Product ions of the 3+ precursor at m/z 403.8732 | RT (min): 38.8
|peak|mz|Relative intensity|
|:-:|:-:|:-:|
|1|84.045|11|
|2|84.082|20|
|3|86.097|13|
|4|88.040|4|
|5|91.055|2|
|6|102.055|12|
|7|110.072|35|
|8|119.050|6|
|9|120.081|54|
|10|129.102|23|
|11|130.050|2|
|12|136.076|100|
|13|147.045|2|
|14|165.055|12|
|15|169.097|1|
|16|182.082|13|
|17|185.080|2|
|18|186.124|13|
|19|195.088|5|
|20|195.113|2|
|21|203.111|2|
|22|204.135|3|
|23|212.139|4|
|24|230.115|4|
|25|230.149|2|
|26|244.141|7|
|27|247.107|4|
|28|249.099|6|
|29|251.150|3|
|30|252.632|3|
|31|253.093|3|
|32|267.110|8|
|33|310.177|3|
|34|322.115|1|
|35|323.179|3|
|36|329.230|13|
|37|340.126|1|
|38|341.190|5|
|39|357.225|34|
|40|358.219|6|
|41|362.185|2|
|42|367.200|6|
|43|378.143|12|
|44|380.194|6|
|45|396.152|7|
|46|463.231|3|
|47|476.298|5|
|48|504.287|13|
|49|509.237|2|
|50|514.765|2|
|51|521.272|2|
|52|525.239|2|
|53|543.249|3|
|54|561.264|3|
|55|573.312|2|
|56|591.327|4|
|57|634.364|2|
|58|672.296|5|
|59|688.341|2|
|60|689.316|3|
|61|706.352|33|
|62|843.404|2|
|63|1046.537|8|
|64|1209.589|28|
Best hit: RSLFSDHGKY
Conf.: 0.99
Modified residues: none
Elemental formula: C54H80N16O16
Monoisotopic mass: 1208.5938 Da
Intensity explained: 65%
Bonds covered: 8 of 9
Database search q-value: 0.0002
From protein: Histamine N-methyltransferase (HNMT, P50135)
Location: 6-15
Protein's organism: Homo sapiens
Observed mass: 1208.598 Da
Residues the ladder does not order: R1-S2
Identified fragments:
- K-NH3 immonium, 84.082
- L/I immonium, 86.097
- D immonium, 88.040
- H immonium, 110.072
- F immonium, 120.081
- Y immonium, 136.076
- y1, 182.082
- internal-GK, 186.124
- internal-HG, 195.088
- b2, 244.141
- y4²⁺, 252.632
- internal-DH, 253.093
- y2, 310.177
- internal-SDH-H2O, 322.115
- a3, 329.230
- internal-SDH, 340.126
- b3, 357.225
- y3, 367.200
- a4, 476.298
- b4, 504.287
- b9²⁺, 514.765
- b5-H2O, 573.312
- b5, 591.327
- b6-H2O, 688.341
- b6-NH3, 689.316
- b6, 706.352
- b7, 843.404

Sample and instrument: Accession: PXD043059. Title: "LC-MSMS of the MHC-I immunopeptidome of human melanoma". Source organism: Homo sapiens. Recorded for this sample: extract: MHC class I immunoprecipitated peptides. The peptides under study were measured in the absence of a protease digestion step. The instrument in this experiment was orbitrap.